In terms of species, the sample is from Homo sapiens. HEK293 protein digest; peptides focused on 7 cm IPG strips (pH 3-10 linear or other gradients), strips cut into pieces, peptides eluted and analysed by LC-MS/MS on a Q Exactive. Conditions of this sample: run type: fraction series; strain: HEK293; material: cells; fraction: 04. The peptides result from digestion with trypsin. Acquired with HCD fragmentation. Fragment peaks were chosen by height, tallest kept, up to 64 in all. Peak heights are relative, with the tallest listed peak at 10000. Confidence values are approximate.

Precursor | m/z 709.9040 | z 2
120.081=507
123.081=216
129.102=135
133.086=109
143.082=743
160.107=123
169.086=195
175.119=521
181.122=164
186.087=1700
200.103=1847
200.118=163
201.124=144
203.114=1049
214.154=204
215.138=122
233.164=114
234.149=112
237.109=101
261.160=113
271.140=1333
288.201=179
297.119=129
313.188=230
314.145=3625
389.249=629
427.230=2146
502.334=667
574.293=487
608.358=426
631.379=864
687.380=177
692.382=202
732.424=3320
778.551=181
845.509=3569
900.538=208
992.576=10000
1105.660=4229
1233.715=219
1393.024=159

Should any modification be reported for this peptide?
Yes; carbamylation on the N-terminus.

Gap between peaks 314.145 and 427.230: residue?
Observed 113.085, residue mass 113.084, matched to leucine or isoleucine (L/I).

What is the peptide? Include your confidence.
* [+43.0058]-AAQIFITELTLR - 0.99

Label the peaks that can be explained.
{"120.081": "imm(F)", "175.119": "y1+", "186.087": "b2+", "200.103": "AQ internal", "215.138": "IT internal", "233.164": "IF-CO internal", "261.160": "IF internal", "288.201": "y2+", "297.119": "b3-NH3+", "313.188": "AQI internal", "314.145": "b3+", "389.249": "y3+", "427.230": "b4+", "502.334": "y4+", "574.293": "b5+", "608.358": "y10-H2O++", "631.379": "y5+", "687.380": "b6+", "732.424": "y6+", "845.509": "y7+", "992.576": "y8+", "1105.660": "y9+", "1233.715": "y10+"}

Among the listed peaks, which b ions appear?
b2, b3, b4, b5 and b6.

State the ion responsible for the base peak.
The peak at m/z 992.576 is assigned to y8+, which represents the last 8 residues (FITELTLR), charge 1+.

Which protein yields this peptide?
Nuclear transcription factor Y subunit gamma (NFYC, Q13952), residues 72 to 83.